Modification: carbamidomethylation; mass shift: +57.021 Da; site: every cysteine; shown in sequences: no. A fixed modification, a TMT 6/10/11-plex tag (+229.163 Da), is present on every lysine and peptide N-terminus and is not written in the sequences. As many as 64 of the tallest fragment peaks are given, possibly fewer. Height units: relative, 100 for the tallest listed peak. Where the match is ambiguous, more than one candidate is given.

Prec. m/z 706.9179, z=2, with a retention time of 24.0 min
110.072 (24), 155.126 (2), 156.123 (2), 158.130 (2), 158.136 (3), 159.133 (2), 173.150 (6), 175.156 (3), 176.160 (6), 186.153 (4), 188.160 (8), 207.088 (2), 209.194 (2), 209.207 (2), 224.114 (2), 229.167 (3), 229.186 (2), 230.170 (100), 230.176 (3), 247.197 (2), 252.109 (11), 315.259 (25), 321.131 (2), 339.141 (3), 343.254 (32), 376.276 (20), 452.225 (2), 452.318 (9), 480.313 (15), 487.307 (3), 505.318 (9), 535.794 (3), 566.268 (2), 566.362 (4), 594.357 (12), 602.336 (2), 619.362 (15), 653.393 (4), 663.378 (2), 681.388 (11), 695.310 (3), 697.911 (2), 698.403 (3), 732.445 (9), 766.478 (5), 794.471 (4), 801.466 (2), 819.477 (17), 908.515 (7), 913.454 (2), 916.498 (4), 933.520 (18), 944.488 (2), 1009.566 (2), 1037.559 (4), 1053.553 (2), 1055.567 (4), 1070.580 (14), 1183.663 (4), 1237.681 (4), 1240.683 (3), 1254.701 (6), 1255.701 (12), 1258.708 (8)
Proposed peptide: LHNSLNEK (secure)
PTMs: only the fixed ones; Calculated monoisotopic mass: 1411.8189 Da; Bonds covered: 7 of 7; Protein's organism: Homo sapiens; Neutral mass: 1411.821 Da; Order not shown by the fragments: none
Assigned peaks: 110.072 imm. H | 224.114 internal HN-CO | 230.170 whole tag | 252.109 internal HN | 315.259 a_1 | 321.131 internal HNS-H2O | 339.141 internal HNS | 343.254 b_1 | 376.276 y_1 | 452.225 internal HNSL | 452.318 a_2 | 480.313 b_2 | 487.307 y_2-H2O | 505.318 y_2 | 535.794 y_7(2+) | 566.362 a_3 | 594.357 b_3 | 602.336 y_3-NH3 | 619.362 y_3 | 653.393 a_4 | 663.378 b_4-H2O | 681.388 b_4 | 697.911 prec-H2O(2+) | 698.403 prec-NH3(2+) | 732.445 y_4 | 766.478 a_5 | 794.471 b_5 | 801.466 y_5-H2O | 819.477 y_5 | 908.515 b_6 | 916.498 y_6-NH3 | 933.520 y_6 | 1009.566 a_7 | 1037.559 b_7 | 1053.553 y_7-NH3 | 1070.580 y_7

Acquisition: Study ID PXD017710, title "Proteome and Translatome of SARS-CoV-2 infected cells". The specimen is from Homo sapiens. Sample conditions: run type: fraction series; material: cells; fraction: 7. For digestion, trypsin was used. Peptides were fragmented with HCD and the spectra were recorded on Q Exactive HF.